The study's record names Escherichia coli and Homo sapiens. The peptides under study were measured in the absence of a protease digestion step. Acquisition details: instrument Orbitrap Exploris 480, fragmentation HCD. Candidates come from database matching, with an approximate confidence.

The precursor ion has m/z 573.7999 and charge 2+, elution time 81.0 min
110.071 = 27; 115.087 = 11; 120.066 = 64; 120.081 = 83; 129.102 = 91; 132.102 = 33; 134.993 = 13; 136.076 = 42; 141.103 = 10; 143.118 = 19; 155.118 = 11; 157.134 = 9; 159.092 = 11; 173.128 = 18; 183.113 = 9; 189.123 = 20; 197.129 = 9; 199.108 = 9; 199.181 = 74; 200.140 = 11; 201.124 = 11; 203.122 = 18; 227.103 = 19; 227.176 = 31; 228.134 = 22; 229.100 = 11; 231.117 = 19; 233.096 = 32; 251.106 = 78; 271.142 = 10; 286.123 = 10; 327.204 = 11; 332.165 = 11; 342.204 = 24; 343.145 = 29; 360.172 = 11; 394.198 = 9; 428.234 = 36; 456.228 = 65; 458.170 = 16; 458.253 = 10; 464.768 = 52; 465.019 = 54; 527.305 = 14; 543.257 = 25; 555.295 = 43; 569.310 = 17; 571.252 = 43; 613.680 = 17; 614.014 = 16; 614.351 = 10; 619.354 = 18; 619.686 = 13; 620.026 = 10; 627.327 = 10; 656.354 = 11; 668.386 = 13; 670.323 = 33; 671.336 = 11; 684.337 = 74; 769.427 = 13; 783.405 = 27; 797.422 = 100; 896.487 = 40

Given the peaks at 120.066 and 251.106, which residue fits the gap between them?
The interval measures 131.040 and matches methionine (M), residue mass 131.040.

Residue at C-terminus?
Threonine [T].

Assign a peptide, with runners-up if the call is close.
LLDPMGGIVMT, very strong

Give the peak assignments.
120.066 -> y1+ | 199.181 -> a2+ | 227.176 -> b2+ | 228.134 -> internal-GGI | 233.096 -> y2-H2O+ | 251.106 -> y2+ | 286.123 -> internal-PMG | 327.204 -> internal-GGIV | 332.165 -> y3-H2O+ | 342.204 -> b3+ | 343.145 -> internal-PMGG | 456.228 -> internal-PMGGI | 555.295 -> internal-PMGGIV | 627.327 -> b6+ | 684.337 -> b7+ | 769.427 -> a8+ | 797.422 -> b8+ | 896.487 -> b9+

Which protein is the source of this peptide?
T-complex protein 1 subunit gamma (CCT3, P49368, Homo sapiens), residues 50 to 60.